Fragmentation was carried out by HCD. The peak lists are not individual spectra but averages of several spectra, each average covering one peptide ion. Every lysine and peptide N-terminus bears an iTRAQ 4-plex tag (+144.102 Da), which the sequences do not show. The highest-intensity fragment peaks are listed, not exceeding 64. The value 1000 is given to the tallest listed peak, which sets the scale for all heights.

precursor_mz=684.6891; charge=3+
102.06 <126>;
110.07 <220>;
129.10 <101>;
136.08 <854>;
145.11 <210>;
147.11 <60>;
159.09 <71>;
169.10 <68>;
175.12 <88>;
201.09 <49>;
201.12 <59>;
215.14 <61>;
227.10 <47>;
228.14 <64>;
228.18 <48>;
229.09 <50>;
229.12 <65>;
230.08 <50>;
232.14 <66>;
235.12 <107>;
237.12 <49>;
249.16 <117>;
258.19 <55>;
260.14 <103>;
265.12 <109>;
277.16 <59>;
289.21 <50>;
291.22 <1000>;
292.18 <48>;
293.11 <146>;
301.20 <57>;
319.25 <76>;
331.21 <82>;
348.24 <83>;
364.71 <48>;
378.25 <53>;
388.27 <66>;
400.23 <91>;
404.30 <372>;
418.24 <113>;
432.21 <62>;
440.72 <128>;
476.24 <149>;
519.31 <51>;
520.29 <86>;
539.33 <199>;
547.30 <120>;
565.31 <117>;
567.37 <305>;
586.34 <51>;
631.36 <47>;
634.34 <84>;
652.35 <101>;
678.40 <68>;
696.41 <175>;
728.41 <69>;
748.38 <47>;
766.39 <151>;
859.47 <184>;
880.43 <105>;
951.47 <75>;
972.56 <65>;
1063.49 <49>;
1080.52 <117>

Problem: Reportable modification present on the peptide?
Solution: Negative.

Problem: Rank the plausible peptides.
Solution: SVSFSNNAELYEYIK 0.99

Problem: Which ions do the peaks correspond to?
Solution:
291.22: y1
404.30: y2
567.37: y3
696.41: y4
859.47: y5
972.56: y6
232.14: b1
331.21: b2
418.24: b3
565.31: b4
652.35: b5
766.39: b6
880.43: b7
951.47: b8
1080.52: b9
678.40: y4-H2O
400.23: b3-H2O
547.30: b4-H2O
634.34: b5-H2O
748.38: b6-H2O
1063.49: b9-NH3
201.09: internal AE
229.09: internal NN
249.16: internal LY-CO
265.12: internal YE-CO
277.16: internal LY
293.11: internal YE
102.06: imm E
136.08: imm Y
145.11: whole tag